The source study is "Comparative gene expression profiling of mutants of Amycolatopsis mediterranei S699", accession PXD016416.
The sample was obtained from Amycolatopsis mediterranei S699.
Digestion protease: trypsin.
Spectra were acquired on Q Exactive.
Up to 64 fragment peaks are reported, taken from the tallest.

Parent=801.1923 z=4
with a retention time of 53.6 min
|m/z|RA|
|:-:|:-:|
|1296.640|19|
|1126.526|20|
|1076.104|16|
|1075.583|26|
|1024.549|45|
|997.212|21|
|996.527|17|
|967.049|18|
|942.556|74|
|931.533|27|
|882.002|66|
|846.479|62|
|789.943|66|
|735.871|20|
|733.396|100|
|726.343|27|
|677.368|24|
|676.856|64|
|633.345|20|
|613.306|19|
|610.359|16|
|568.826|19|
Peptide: ITPGSGGELQLTDAVALLISEGHPVHVVVHR, fairly high, 90%
PTMs: none | Elemental formula: C142H233N41O43 | Calculated mass: 3200.7306 Da | Matched intensity: 74% | Bonds covered: 12 of 30 | Neutral mass: 3200.740 Da
Ion assignments: y10++ 568.83, y11++ 633.35, y12++ 676.86, y13++ 733.40, y14++ 789.94, y15++ 846.48, y16++ 882.00, y17++ 931.53, y8 942.56, y18++ 967.05, y29+++ 996.53, y19++ 1024.55